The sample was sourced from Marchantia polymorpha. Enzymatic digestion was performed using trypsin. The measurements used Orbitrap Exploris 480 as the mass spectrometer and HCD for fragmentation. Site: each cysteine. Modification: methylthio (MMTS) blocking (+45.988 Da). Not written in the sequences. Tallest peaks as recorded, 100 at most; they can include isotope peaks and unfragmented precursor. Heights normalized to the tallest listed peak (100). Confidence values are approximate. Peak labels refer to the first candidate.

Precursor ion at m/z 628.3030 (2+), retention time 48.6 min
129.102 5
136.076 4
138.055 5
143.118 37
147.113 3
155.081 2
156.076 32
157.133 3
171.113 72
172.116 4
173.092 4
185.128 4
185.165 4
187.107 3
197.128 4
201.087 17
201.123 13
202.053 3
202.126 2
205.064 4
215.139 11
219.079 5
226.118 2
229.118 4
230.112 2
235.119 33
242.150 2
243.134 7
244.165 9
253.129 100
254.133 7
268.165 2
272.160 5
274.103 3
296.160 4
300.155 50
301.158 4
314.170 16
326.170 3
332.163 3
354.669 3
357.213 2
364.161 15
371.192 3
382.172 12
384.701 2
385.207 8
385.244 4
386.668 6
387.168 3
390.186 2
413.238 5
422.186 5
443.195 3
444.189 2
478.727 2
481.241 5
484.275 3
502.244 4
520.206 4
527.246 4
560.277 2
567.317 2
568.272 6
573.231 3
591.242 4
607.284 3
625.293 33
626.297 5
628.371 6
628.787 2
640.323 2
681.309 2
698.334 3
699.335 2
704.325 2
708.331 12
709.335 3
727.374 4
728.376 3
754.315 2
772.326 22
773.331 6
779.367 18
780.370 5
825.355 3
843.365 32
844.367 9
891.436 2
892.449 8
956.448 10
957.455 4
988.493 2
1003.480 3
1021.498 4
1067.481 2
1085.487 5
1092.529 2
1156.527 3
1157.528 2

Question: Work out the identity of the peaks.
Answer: 156.076 y1 +H | 253.129 y2 +P | 382.172 y3 +E | 481.241 y4 +V | 568.272 y5 +S | 625.293 y6 +G | 772.326 y7 +M[+15.9949] | 386.668 y7++ | 843.365 y8 +A | 422.186 y8++ | 956.448 y9 +L | 478.727 y9++ | 1085.487 y10 +E | 1156.527 y11 +A | 171.113 b2 +VA | 300.155 b3 +E | 413.238 b4 +L | 484.275 b5 +A | 1003.480 b10 | 235.119 y2-H2O | 364.161 y3-H2O | 607.284 y6-H2O | 708.331 y7-CH4SO | 754.315 y7-H2O | 354.669 y7-CH4SO++ | 779.367 y8-CH4SO | 825.355 y8-H2O | 390.186 y8-CH4SO++ | 892.449 y9-CH4SO | 1021.498 y10-CH4SO | 1067.481 y10-H2O | 1092.529 y11-CH4SO | 567.317 b6-CH4SO | 143.118 a2 | 272.160 a3 | 385.244 a4 | 157.133 int LA-CO | 173.092 int AE-CO | 185.128 int LA | 187.107 int SV | 201.087 int AE | 201.123 int VE-CO | 205.064 int M[+15.9949]G | 215.139 int EL-CO | 219.079 int AM[+15.9949] | 229.118 int VE | 243.134 int EL | 296.160 int AEL-H2O | 314.170 int AEL | 326.170 int VEP | 332.163 int LAM[+15.9949] | 385.207 int AELA | 172.116 b2 isotope | 202.126 int VE-CO isotope | 254.133 y2 isotope | 301.158 b3 isotope | 387.168 y7++ isotope | 626.297 y6 isotope | 709.335 y7-CH4SO isotope | 773.331 y7 isotope | 780.370 y8-CH4SO isotope | 844.367 y8 isotope | 957.455 y9 isotope | 1157.528 y11 isotope

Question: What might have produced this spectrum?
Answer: {"VAELAM[+15.9949]GSVEPH": "almost certain, 99%"}